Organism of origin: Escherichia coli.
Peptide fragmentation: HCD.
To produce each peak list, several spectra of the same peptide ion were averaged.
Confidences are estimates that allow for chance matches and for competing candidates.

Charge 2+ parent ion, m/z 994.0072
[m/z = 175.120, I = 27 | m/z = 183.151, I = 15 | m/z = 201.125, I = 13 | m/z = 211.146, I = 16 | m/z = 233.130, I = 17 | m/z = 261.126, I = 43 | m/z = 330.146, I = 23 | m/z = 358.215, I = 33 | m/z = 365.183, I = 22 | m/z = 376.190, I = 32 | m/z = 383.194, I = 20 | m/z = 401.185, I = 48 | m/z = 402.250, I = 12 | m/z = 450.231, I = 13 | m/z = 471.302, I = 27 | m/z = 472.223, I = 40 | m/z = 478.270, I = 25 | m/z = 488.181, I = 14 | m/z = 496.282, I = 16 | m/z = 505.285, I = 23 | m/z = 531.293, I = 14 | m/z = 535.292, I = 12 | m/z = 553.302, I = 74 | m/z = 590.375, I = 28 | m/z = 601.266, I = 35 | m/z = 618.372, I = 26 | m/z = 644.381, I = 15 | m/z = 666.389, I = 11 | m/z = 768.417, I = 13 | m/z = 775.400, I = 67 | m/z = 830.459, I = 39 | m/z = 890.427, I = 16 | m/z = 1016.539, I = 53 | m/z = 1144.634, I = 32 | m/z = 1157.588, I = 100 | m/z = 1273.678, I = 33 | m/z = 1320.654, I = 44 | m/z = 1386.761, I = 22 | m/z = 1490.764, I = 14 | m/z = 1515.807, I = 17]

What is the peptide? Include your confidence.
Q[Gln->pyro-Glu]AFAAELEKWWLEVQR
Conf.: very high, 99%

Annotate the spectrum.
1016.539 y7; 401.185 b4; 472.223 b5; 830.459 y6; 601.266 b6; 1273.678 y9; 1144.634 y8; 175.120 y1; 330.146 b3; 1386.761 y10; 1515.807 y11; 644.381 y5; 531.293 y4; 402.250 y3